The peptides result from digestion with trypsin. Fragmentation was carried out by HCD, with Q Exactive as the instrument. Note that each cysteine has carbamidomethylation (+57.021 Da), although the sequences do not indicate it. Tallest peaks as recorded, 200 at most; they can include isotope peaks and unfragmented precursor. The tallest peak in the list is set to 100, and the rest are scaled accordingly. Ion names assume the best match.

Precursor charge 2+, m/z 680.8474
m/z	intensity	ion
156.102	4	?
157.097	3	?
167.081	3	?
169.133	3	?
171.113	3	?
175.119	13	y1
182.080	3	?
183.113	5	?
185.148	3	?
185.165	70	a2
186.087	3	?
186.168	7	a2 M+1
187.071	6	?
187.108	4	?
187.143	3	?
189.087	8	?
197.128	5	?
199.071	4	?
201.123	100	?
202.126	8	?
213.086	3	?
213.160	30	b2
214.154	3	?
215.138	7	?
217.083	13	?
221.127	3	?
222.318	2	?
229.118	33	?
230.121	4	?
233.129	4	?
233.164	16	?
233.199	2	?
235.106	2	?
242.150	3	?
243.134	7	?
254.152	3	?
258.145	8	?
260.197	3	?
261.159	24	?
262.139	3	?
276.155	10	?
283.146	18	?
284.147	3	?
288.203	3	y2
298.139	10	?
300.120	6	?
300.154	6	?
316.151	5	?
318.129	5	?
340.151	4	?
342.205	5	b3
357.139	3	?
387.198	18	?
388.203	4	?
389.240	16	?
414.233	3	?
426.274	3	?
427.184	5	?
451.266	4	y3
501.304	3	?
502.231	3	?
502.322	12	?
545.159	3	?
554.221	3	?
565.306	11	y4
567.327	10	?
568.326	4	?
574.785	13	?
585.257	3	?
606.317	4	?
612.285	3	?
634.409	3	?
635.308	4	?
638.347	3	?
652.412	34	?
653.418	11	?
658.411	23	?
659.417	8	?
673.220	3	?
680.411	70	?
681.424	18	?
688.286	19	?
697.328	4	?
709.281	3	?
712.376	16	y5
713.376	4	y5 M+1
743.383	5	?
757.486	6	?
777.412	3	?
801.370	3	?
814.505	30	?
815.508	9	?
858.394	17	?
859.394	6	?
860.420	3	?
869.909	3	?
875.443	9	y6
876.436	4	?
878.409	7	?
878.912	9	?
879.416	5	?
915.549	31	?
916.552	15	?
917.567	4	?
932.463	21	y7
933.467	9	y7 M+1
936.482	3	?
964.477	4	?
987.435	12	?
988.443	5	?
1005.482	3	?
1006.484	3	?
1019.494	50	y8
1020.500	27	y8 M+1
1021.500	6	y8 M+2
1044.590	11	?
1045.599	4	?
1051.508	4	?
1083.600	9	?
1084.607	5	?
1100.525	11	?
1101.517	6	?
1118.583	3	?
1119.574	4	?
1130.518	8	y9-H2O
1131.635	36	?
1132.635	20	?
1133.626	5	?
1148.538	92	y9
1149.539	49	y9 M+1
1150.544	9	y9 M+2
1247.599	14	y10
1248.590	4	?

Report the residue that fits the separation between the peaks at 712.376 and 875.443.
They sit 163.067 apart, and that matches tyrosine (Y) (residue mass 163.063).

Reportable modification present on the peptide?
Modifications to report: none.

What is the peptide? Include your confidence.
IVESGYFNYLR
P(correct): 0.99
Likely co-fragmented peptide: DISETGVGVILEK, 2+, precursor 680.37. Ions: b2 229.118, y2 276.155, b3 316.151, y3 389.240, y4 502.322, y6 658.411, y7 757.486, y8 814.505, y9 915.549, y10 1044.590